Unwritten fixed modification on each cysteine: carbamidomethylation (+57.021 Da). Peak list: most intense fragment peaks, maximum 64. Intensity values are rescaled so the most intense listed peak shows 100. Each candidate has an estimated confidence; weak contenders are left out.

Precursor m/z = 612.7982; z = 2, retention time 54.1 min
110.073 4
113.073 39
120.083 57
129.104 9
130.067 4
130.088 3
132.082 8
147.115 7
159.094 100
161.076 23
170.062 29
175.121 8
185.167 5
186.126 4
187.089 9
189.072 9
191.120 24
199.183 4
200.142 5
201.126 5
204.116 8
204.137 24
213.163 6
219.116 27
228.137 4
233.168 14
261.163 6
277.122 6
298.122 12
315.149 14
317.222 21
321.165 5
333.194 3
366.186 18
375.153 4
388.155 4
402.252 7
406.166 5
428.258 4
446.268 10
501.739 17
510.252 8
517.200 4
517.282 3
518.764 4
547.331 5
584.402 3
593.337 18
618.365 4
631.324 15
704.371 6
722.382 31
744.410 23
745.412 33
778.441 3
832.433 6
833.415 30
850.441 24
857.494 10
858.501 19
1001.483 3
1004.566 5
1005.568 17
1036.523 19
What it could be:
#1 GMWQEFELGK 0.99
PTMs: none | Molecular formula: C56H81N13O16S | Calculated mass: 1223.5645 Da | Error: +14.2 ppm | Intensity explained: 52% | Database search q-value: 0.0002 | Source protein: YjjG family noncanonical pyrimidine nucleotidase (RAK27_01575, A0AAW9JPT9) | Taxon: Carnobacterium maltaromaticum | Precursor neutral mass: 1223.582 Da
Identified fragments:
110.073 4 ?
113.073 39 ?
120.083 57 imm F
129.104 9 y1-H2O
130.067 4 ?
130.088 3 y1-NH3
132.082 8 ?
147.115 7 y1
159.094 100 imm W
161.076 23 a2
170.062 29 ?
175.121 8 ?
185.167 5 ?
186.126 4 y2-H2O
187.089 9 ?
189.072 9 b2
191.120 24 ?
199.183 4 ?
200.142 5 ?
201.126 5 ?
204.116 8 ?
204.137 24 y2
213.163 6 ?
219.116 27 ?
228.137 4 ?
233.168 14 ?
261.163 6 ?
277.122 6 internal EF
298.122 12 ?
315.149 14 internal WQ
317.222 21 y3
321.165 5 ?
333.194 3 ?
366.186 18 ?
375.153 4 b3
388.155 4 internal EFE-H2O
402.252 7 ?
406.166 5 internal EFE
428.258 4 y4-H2O
446.268 10 y4
501.739 17 ?
510.252 8 y8-NH3++
517.200 4 ?
517.282 3 ?
518.764 4 y8++
547.331 5 ?
584.402 3 ?
593.337 18 y5
618.365 4 ?
631.324 15 ?
704.371 6 y6-H2O
722.382 31 y6
744.410 23 ?
745.412 33 ?
778.441 3 ?
832.433 6 y7-H2O
833.415 30 y7-NH3
850.441 24 y7
857.494 10 ?
858.501 19 ?
1001.483 3 ?
1004.566 5 ?
1005.568 17 ?
1036.523 19 y8
Probable second peptide in the scan: AFFIINDVQR, 2+, precursor 611.84. Ions: 175.121 is y1, 219.116 is b2, 366.186 is b3, 402.252 is y3, 517.282 is y4, 631.324 is y5, 744.410 is y6, 857.494 is y7, 1004.566 is y8

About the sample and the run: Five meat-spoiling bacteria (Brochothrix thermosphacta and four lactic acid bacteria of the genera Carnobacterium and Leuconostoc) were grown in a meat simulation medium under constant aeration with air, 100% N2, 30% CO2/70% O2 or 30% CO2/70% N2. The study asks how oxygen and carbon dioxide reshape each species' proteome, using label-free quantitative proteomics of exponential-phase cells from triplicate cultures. Recorded for this sample: material: bacterial cells; medium: meat simulation medium; time: exponential growth phase. Digestion was done with trypsin. Instrument: Q Exactive HF-X (fragmentation by HCD).